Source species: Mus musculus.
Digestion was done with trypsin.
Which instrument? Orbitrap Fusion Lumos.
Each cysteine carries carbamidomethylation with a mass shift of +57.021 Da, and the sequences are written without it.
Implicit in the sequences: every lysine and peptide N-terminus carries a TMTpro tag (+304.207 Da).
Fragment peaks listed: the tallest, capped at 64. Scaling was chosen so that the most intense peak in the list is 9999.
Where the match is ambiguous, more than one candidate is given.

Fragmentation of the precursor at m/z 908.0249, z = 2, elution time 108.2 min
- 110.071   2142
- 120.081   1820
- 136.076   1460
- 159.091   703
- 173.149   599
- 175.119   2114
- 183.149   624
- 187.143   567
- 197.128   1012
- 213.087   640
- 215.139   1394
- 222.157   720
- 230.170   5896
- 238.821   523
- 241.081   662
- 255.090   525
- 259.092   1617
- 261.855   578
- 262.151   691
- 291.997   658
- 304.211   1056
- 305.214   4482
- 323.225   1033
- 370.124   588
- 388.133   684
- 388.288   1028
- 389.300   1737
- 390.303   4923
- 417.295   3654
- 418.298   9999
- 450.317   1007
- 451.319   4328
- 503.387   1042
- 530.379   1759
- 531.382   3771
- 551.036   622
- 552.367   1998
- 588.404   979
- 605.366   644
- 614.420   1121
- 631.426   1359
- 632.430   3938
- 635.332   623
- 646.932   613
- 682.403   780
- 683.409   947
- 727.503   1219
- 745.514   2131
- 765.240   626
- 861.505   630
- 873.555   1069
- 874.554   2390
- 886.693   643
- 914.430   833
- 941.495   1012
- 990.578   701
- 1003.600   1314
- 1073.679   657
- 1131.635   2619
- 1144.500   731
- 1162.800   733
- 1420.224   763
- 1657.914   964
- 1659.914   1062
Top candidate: LITLEEEMTK
Estimated confidence: 0.99
Molecular formula: C68[13C]14H141N13[15N]4O25S; Precursor error: -0.2 ppm; Intensity explained: 51%; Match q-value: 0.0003; Protein: Protein disulfide-isomerase (P4hb, P09103); Neutral mass: 1814.035 Da; Order not shown by the fragments: none
Ion assignments:
b1 418.298
a1 390.303
cleaved tag 305.214
y1 451.319
b3 632.430
b2 531.382
b5 874.554
b4 745.514
y2 552.367
internal-EE 259.092
internal-IT 215.139
b6 1003.600
b4-H2O 727.503
b3-H2O 614.420
a2 503.387
internal-IT-H2O 197.128
y5 941.495
y3 683.409
internal-EEE 388.133
internal-EE-H2O 241.081
internal-EEE-H2O 370.124
internal-IT-CO 187.143